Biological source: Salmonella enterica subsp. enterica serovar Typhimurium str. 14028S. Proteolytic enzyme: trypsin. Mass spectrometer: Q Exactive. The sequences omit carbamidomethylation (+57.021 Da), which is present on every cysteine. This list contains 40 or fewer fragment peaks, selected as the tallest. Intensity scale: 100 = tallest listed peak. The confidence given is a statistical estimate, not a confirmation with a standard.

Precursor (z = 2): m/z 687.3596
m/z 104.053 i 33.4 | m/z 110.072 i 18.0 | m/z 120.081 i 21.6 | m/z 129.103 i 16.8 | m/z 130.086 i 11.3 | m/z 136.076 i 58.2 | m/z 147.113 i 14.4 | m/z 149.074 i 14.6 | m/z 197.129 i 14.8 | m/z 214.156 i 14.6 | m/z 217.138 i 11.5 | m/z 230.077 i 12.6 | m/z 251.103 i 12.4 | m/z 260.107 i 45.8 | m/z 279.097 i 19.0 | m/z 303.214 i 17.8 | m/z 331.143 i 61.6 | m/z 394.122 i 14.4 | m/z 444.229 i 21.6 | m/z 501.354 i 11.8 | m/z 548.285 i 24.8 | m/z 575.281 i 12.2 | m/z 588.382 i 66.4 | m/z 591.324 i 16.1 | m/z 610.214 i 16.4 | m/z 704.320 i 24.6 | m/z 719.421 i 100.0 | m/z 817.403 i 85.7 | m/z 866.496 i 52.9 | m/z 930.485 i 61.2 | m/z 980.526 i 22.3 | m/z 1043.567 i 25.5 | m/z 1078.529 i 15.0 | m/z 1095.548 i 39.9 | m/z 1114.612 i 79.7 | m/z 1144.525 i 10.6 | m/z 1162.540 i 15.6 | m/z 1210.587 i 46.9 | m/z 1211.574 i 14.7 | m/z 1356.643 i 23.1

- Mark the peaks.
  y1 +K at 147.11 | y5 at 575.28 | y6 +E at 704.32 | y7 +L at 817.40 | y8 +I at 930.49 | y9 +L at 1043.57 | y10 +A at 1114.61 | b2 +MQ at 260.11 | b3 +A at 331.14 | b4 +L at 444.23 | y1-H2O at 129.10 | y1-NH3 at 130.09 | b11-NH3 at 1210.59 | imm. M at 104.05

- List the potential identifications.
  #1 MQALILEQQDGK (0.99)
Looks chimeric with: YDDNFMSVVRK, 2+, precursor 687.33. Ions: b2 at 279.10 | y2 at 303.21 | b3 at 394.12 | y4 at 501.35 | y5 at 588.38 | y6 at 719.42 | y7 at 866.50